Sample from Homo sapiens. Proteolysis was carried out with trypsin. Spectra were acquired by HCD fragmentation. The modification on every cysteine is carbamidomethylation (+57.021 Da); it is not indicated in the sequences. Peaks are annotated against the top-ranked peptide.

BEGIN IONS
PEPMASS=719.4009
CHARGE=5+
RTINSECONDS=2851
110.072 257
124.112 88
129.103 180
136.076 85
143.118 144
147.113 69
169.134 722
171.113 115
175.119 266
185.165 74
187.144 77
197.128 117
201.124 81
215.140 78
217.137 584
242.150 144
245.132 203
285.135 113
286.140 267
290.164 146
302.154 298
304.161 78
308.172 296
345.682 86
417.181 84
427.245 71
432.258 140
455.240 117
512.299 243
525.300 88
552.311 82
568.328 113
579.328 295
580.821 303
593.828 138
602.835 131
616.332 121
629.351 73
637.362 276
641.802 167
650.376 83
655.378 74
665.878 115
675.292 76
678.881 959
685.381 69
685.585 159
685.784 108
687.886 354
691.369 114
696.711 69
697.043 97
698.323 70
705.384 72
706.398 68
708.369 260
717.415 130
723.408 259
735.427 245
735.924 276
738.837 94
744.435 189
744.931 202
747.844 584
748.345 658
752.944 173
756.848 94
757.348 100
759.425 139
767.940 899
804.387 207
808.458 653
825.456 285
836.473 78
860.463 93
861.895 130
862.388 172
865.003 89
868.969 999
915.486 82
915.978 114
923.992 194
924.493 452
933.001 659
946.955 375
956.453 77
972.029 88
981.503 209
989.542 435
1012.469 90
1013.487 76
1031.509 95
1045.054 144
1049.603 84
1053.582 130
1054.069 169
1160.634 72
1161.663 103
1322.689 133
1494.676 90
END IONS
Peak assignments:
y1 175.119
y2 304.161
y3 432.258
y4 579.328
y4^2 290.164
y5 708.369
y12^2 717.415
y13^2 767.940
y13^3 512.299
y14^2 825.456
y15^2 868.969
y16^2 933.001
y17^2 989.542
y29^5 685.381
b2 171.113
b3 308.172
b4 455.240
b5 568.328
b6 705.384
b10 1160.634
b10^2 580.821
b11^2 637.362
b12^2 687.886
b13^2 744.435
b14^2 808.458
b15^2 865.003
y5-H2O^2 345.682
y9-H2O^2 552.311
y13-NH3^2 759.425
y15-NH3^2 860.463
y16-H2O^2 923.992
y16-NH3^2 924.493
y18-NH3^2 1045.054
b12-H2O^2 678.881
b13-H2O^2 735.427
a2 143.118
a4 427.245
internal-LT-CO 187.144
internal-LT-H2O 197.128
internal-LT 215.140
internal-LQ 242.150
internal-HF 285.135
imm(H) 110.072
y29^5 isotope 685.585
y29^5 2nd isotope 685.784
b13-H2O^2 isotope 735.924
b13^2 isotope 744.931
Putative peptide: VAHFIHRGIELTLQIQSDTGVRATLKEFKER
Confidence: almost certain, 99%
PTMs: none; Precursor error: +1.2 ppm; Backbone bonds with an ion: 20 of 30; Protein: Serine hydroxymethyltransferase, cytosolic (SHMT1, P34896); Measured neutral mass: 3591.968 Da; Order taken from the database: V1-A2, R7-E10, G20-K26